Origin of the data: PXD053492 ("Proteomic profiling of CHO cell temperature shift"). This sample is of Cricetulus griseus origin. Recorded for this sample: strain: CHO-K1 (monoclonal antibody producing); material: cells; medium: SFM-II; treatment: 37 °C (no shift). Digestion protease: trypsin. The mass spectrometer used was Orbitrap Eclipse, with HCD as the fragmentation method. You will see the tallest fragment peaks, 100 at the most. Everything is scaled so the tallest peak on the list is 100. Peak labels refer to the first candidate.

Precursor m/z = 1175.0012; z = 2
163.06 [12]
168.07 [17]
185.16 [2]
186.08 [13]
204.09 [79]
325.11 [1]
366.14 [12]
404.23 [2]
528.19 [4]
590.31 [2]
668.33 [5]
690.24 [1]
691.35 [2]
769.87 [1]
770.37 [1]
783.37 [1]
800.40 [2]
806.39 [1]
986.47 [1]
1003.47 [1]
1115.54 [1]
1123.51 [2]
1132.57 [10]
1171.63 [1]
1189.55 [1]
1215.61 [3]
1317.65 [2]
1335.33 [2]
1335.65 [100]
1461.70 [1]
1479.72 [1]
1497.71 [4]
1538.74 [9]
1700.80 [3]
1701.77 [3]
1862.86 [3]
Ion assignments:
* 404.23 = y3+
* 590.31 = y4+
* 691.35 = y5+
* 806.39 = y6+
* 800.40 = b7+
* 986.47 = b8+
* 783.37 = b7-NH3+
* 185.16 = a2+
* 168.07 = HexNAc-2H2O oxonium
* 186.08 = HexNAc-H2O oxonium
* 204.09 = HexNAc oxonium
* 366.14 = HexHexNAc oxonium
* 528.19 = Hex2HexNAc oxonium
* 668.33 = Y1++
* 769.87 = Y2++
* 1132.57 = Y0+
* 1335.65 = Y1+
* 1538.74 = Y2+
* 1700.80 = Y3+
* 1862.86 = Y4+
Peptide: VIN(HexNAc2Hex5)DTWAWK
Estimated confidence: 90%
Modifications: an N-glycan of composition HexNAc2Hex5 on N3
Elemental formula: C100H153N15O49
Precursor mass error: -2.7 ppm
Precursor neutral mass: 2347.988 Da